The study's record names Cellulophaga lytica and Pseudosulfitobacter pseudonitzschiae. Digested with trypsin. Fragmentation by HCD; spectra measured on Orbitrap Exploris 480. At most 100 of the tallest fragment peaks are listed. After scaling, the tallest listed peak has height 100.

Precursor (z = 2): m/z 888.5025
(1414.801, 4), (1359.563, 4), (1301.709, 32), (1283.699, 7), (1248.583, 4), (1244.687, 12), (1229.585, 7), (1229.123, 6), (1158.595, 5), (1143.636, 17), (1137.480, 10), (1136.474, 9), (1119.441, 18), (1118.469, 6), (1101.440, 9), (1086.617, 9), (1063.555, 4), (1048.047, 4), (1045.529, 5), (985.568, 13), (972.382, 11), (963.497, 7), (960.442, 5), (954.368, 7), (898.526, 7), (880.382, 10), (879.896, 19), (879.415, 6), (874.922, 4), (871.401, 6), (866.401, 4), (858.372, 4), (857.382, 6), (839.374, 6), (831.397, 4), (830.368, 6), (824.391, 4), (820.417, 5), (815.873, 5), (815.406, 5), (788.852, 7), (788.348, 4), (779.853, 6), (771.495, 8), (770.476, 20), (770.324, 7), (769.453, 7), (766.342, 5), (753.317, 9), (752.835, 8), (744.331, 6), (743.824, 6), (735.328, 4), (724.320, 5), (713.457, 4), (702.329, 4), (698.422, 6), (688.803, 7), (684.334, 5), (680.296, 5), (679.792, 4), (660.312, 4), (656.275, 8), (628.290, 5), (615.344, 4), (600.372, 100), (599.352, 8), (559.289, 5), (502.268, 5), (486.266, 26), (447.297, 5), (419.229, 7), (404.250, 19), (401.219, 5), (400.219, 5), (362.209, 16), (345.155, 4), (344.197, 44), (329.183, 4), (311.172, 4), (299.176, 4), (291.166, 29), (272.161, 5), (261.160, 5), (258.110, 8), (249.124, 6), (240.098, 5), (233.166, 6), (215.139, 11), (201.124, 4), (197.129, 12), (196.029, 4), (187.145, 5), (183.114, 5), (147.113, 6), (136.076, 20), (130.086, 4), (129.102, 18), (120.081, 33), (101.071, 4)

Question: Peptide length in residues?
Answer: Residues: 18.

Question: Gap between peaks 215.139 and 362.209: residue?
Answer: That is a gap of 147.070, so it matches phenylalanine (F) (residue mass 147.068).

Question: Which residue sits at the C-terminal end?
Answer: K = lysine.

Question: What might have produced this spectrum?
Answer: ITFLGTGTSQGIPVIGSK
Conf.: confident

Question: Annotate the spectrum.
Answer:
- 101.071: Imm-Q
- 120.081: Imm-F
- 129.102: y1-H2O
- 130.086: y1-NH3
- 147.113: y1
- 187.145: a2
- 197.129: b2-H2O
- 215.139: b2
- 233.166: internal FL-CO
- 249.124: internal TF
- 261.160: internal FL
- 272.161: internal LGT
- 291.166: y3
- 329.183: internal LGTG
- 344.197: b3-H2O
- 362.209: b3
- 404.250: y4
- 419.229: internal TFLG
- 600.372: y6
- 615.344: b6-H2O
- 713.457: y7
- 770.476: y8
- 985.568: y10
- 1045.529: b11-H2O
- 1086.617: y11
- 1143.636: y12
- 1244.687: y13
- 1283.699: y14-H2O
- 1301.709: y14
- 1414.801: y15

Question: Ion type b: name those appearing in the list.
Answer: b2 and b3.

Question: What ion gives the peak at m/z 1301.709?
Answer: The ion observed at m/z 1301.709 is y14. It represents the last 14 residues (GTGTSQGIPVIGSK), charge 1+.